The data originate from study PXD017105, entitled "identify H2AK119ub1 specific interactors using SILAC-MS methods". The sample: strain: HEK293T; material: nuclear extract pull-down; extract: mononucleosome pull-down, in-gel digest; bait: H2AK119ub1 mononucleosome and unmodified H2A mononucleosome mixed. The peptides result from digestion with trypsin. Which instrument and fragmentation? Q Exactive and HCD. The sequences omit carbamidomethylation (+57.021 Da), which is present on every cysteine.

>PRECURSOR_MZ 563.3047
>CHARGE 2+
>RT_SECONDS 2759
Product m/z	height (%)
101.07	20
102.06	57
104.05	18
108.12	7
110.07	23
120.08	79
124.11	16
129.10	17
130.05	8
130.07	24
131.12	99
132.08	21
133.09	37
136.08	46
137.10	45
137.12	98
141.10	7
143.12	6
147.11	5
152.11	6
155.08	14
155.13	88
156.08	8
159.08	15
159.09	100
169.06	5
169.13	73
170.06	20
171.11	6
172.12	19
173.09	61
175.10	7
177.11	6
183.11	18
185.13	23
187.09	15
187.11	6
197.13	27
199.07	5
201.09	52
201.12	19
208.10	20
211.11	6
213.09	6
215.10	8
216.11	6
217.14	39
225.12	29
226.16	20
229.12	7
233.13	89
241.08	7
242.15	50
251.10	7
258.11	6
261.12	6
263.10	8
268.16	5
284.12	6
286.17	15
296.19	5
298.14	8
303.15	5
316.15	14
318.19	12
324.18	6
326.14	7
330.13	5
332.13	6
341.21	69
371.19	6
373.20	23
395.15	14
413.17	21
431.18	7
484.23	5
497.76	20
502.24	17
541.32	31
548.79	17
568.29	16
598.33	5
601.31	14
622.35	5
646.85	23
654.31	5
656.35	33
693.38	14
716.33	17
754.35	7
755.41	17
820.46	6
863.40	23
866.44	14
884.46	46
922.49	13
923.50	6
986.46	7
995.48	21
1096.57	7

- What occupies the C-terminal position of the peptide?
  Lysine [K].

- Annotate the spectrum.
  immonium Q 101.07
immonium E 102.06
y1-H2O 137.12
y1 155.13
immonium W 159.09
b2-NH3 225.12
b2 242.15
internal-DSL-H2O 298.14
internal-DSL 316.15
y2-NH3 324.18
y2 341.21
b3 371.19
internal-EVDS 431.18
y8-H2O++ 497.76
y4 541.32
b6-H2O 654.31
y5 656.35
y6 755.41
y7 884.46

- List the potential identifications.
  LQEVDSLWK[Label:13C(6)15N(2)] (99%)